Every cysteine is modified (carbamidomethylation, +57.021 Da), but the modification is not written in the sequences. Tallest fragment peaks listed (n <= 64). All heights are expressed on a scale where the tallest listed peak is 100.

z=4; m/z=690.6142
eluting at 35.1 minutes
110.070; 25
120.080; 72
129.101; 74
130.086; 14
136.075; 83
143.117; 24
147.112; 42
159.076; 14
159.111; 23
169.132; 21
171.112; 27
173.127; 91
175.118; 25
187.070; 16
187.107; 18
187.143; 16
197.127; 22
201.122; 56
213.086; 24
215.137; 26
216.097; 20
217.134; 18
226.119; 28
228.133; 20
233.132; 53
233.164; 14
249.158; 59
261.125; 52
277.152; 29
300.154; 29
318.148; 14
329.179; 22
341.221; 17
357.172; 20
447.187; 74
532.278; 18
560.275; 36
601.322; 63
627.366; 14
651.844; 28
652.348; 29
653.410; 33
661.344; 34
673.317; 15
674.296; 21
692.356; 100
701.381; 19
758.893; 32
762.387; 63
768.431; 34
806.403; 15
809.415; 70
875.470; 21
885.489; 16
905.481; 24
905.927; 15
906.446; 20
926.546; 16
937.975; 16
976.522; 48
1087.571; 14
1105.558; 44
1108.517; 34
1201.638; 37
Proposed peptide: SLQSAGLEVGSITDVTPQAHN[Deamidated]GVRPPK, probability 0.98
Modifications: deamidation on N21; Theoretical neutral mass: 2758.4250 Da; Mass error: +1.0 ppm; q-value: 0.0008; Residues the ladder does not order: S1-L2, S4-V9, G10-I12, P17-Q18, G22-V23
Annotated peaks: {"y1": 147.112, "y3": 341.221, "y3(2+)": 171.112, "y4(2+)": 249.158, "y6": 653.410, "y7": 768.431, "y8": 905.481, "y9": 976.522, "y11": 1201.638, "y11(2+)": 601.322, "y12(2+)": 651.844, "y13(2+)": 701.381, "y14(2+)": 758.893, "y15(2+)": 809.415, "y18(2+)": 937.975, "b2": 201.122, "b3": 329.179, "y1-H2O": 129.101, "y1-NH3": 130.086, "y10-NH3": 1087.571, "a2": 173.127, "int SAG": 216.097, "int GLE": 300.154, "Imm-H": 110.070, "y12(2+) isotope": 652.348}

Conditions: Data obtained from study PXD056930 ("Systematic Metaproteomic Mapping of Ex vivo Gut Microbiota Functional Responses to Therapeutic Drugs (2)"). Sample details: organism: human gut metagenome; material: feces (ex vivo cultured gut microbiota). Proteins were subjected to digestion with trypsin. Data were collected with HCD fragmentation on Orbitrap Exploris 480.